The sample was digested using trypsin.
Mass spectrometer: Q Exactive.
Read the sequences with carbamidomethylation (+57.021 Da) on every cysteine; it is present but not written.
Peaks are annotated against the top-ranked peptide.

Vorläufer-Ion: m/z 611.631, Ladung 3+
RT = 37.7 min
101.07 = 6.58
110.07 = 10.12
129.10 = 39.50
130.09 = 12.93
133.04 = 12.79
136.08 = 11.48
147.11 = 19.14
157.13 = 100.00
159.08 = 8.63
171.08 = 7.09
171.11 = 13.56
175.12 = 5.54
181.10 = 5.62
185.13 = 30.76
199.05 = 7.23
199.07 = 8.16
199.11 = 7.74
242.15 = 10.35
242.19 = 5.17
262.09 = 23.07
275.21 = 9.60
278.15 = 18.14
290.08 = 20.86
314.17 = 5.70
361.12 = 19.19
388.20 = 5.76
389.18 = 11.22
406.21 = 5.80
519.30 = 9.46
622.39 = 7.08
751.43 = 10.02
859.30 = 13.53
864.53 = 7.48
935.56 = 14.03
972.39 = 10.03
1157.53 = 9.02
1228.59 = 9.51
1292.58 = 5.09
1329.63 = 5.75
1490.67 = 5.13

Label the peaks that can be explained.
y(1) +K = 147.11, y(2) +M = 278.15, y(3) +Q = 406.21, y(4) +I = 519.30, y(10) = 1292.58, y(12) +PT = 1490.67, b(2) +AI = 185.13, b(3) +G = 242.15, y(1)-18 = 129.10, y(1)-17 = 130.09, y(3)-18 = 388.20, y(3)-17 = 389.18, y(10)-64 = 1228.59, y(11)-64 = 1329.63, a(2) = 157.13, internal GT = 159.08, internal IG = 171.11, internal TP-18 = 181.10, internal TP = 199.11, internal EC-28 = 262.09, internal EC = 290.08, imm(Q) = 101.07, imm(H) = 110.07, imm(C(cam)) = 133.04

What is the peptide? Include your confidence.
  AIGTPTSM(+15.99)ECHIIQMK - high

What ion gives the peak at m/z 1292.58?
m/z 1292.58, ion y(10), the last 10 residues (SMECHIIQMK), charge 1+.

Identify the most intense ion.
Ion: a(2). m/z: 157.13. Corresponds to the first 2 residues (AI), charge 1+, minus CO.

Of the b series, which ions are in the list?
b2 and b3.